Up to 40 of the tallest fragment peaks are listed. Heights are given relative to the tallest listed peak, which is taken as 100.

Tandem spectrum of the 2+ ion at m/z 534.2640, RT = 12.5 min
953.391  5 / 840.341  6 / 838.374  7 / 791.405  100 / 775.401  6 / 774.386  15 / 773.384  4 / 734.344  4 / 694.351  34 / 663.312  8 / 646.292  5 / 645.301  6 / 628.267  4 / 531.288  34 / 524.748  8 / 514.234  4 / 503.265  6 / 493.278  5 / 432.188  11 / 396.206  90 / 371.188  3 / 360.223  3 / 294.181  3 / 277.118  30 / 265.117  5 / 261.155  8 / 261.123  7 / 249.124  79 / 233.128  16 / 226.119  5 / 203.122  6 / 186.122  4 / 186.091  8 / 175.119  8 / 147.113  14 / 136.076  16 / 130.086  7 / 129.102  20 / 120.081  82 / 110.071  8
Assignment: FEPYGNVNK
Conf.: 99%
Share of listed intensity explained: 80% | Neutral mass: 1066.513 Da | Stretches of unproven order: F1-E2, G5-N6
Labelled peaks: 120.081 = imm(F), 129.102 = y1-H2O, 130.086 = y1-NH3, 136.076 = imm(Y), 147.113 = y1, 233.128 = int(PY-CO), 249.124 = a2, 261.123 = int(PY), 261.155 = y2, 277.118 = b2, 360.223 = y3, 396.206 = y7^2+, 432.188 = int(PYGN), 531.288 = y5, 645.301 = int(PYGNVN), 694.351 = y6, 791.405 = y7

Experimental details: Taxonomy: Scophthalmus maximus. Conditions of this sample: material: liver lipid droplets; time: 48 hours post-injection; treatment: PBS injection (control). The proteins had been digested by trypsin. Tandem mass spectra were obtained on Q Exactive HF by means of HCD fragmentation.